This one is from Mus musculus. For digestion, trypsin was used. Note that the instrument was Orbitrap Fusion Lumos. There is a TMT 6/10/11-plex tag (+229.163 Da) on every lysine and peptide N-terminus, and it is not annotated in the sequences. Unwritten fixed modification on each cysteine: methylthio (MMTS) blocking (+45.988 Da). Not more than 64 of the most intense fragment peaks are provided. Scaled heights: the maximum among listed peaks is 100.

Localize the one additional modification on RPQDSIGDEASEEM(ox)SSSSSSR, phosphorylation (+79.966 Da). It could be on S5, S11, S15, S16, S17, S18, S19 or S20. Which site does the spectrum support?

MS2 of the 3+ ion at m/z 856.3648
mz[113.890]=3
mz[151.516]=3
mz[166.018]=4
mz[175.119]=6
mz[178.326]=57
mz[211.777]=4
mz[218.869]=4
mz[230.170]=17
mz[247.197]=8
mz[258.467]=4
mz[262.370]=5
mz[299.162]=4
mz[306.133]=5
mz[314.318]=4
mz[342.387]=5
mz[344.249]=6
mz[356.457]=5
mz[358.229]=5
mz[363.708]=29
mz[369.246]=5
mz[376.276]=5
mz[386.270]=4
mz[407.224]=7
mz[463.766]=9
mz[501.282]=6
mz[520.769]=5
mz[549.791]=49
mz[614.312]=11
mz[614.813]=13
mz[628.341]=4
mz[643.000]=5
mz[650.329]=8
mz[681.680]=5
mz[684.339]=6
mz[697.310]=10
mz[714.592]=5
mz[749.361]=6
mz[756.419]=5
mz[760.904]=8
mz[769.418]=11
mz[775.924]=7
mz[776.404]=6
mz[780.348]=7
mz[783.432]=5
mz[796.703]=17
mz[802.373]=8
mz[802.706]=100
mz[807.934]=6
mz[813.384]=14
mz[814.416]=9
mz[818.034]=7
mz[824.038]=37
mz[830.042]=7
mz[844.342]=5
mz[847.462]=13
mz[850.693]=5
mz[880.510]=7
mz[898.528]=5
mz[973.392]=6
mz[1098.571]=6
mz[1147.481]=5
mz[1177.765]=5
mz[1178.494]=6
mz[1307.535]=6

A modification at S11 accounts for y7 at 697.310, y8 at 844.342 and y9 at 973.392, whereas one at S15 does not. When tested against y7 at 697.310, y8 at 844.342 and y9 at 973.392, the placement at S11 holds and the placement at S16 does not. The observation of b6++ at 463.766, b8++ at 549.791 and b9++ at 614.312 is consistent with S11 and inconsistent with S5. S11 is the modified position, so the peptide reads RPQDSIGDEAS(ph)EEM(ox)SSSSSSR.

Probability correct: 99%
Assignments: 175.119 [y1], 230.170 [cleaved tag], 363.708 [b4++], 386.270 [b1], 407.224 [b5++], 463.766 [b6++], 549.791 [b8++], 614.312 [b9++], 614.813 [b9++ M+1], 684.339 [b11-H3PO4++], 697.310 [y7], 780.348 [y8-CH4SO], 813.384 [b13-H3PO4++], 844.342 [y8], 850.693 [p-NH3+++], 973.392 [y9], 1098.571 [b8]